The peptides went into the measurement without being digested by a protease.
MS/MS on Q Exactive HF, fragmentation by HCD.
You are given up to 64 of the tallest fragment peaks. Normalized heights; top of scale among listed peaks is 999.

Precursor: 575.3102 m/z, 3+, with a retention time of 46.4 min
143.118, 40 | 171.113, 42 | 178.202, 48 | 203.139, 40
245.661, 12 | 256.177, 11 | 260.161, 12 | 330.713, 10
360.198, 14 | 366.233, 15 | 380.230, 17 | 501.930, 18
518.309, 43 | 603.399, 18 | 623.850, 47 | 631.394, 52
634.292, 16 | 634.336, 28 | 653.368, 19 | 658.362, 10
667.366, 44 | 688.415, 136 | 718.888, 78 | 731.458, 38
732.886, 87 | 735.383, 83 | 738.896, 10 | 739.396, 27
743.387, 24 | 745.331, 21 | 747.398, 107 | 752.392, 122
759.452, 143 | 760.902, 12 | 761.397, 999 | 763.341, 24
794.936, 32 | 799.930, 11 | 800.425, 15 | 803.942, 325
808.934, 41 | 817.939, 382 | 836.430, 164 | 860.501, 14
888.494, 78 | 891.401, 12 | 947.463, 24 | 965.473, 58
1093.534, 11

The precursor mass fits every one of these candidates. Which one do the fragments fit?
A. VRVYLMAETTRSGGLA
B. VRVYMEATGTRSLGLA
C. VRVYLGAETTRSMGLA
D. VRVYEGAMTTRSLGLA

C
Totals of matched b and y ions: 9 for A, 7 for B, 19 for C and 7 for D.

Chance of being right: 0.99
Fragment matches: y2 (203.139), y3 (260.161), y6 (634.336), y7 (735.383), y8 (836.430), y9 (965.473), y11 (1093.534), b2 (256.177), b4 (518.309), b5 (631.394), b6 (688.415), b7 (759.452), b7++ (380.230), b8 (888.494), b11++ (623.850), b12++ (667.366), b13++ (732.886), b14++ (761.397), b15++ (817.939), y9-H2O (947.463), b12-H2O++ (658.362), b14-H2O++ (752.392), b15-H2O++ (808.934), a5 (603.399), a7 (731.458), a8 (860.501), internal LG-CO (143.118), internal LG (171.113)